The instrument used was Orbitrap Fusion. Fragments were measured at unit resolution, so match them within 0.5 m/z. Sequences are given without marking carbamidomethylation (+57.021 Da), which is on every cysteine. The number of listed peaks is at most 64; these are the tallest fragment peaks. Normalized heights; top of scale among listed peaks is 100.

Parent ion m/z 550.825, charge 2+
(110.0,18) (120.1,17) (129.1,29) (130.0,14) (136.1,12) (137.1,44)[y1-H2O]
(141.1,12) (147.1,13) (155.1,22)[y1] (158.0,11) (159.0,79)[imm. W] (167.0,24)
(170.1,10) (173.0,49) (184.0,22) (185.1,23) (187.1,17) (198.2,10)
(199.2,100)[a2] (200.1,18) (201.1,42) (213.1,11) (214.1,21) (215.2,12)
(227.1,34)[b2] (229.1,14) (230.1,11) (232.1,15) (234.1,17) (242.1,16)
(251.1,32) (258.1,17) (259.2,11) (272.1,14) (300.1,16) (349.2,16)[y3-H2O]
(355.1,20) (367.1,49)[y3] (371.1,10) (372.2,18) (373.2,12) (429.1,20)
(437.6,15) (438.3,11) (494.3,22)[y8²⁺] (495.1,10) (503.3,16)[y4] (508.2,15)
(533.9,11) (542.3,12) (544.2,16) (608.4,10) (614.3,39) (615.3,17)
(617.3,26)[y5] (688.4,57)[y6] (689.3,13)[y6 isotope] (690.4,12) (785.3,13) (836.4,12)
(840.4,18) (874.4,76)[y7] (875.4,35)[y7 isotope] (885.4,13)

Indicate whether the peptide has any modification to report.
Yes. Reportable: a heavy SILAC label on K6 and a heavy SILAC label on K9.

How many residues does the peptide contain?
9 residues.

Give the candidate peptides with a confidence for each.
{"LLWANK[Label:13C(6)15N(2)]PDK[Label:13C(6)15N(2)]": 0.99}

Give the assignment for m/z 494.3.
m/z 494.3 is y8²⁺: the last 8 residues (LWANKPDK), charge 2+.